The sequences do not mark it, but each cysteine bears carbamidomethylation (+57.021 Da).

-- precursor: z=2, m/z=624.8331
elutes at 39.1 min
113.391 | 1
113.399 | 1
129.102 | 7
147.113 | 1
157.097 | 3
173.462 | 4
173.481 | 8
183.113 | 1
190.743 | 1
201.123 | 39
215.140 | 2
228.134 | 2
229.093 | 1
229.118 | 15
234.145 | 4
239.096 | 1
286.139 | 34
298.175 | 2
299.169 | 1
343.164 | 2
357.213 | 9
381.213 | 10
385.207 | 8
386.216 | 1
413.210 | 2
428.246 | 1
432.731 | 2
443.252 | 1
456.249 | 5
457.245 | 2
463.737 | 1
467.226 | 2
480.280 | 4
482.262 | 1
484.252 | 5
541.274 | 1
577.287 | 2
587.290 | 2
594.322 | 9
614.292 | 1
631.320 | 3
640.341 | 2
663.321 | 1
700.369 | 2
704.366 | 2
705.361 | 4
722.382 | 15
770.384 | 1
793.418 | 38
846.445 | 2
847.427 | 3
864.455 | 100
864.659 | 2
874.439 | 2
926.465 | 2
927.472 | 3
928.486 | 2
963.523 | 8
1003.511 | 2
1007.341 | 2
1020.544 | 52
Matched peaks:
- 129.102: y1-H2O
- 147.113: y1
- 157.097: internal-GV
- 201.123: a2
- 228.134: internal-GVA
- 229.118: b2
- 234.145: y2
- 286.139: b3
- 299.169: internal-GVAA
- 357.213: a4
- 381.213: y3
- 385.207: b4
- 413.210: internal-AQNV
- 428.246: a5
- 432.731: y8++
- 456.249: b5
- 480.280: y4
- 482.262: y9++
- 594.322: y5
- 704.366: y6-H2O
- 705.361: y6-NH3
- 722.382: y6
- 793.418: y7
- 846.445: y8-H2O
- 847.427: y8-NH3
- 864.455: y8
- 963.523: y9
- 1003.511: y10-NH3
- 1020.544: y10
Best hit: DIGVAAQNVFSK
Confidence: 0.99
PTMs: none | Share of listed intensity explained: 85% | Protein: Triosephosphate isomerase (tpi1, B6K664) | Species: Schizosaccharomyces japonicus | Precursor neutral mass: 1247.652 Da

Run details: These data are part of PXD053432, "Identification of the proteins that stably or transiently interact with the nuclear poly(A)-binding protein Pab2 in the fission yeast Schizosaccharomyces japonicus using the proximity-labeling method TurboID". organism=Schizosaccharomyces japonicus. The sample: material: vegetative cells; genotype: parental strain (untagged); treatment: no bait (parental control); extract: streptavidin enrichment of biotinylated proteins. Digestion protease: trypsin. MS/MS on Orbitrap Fusion, fragmentation by HCD.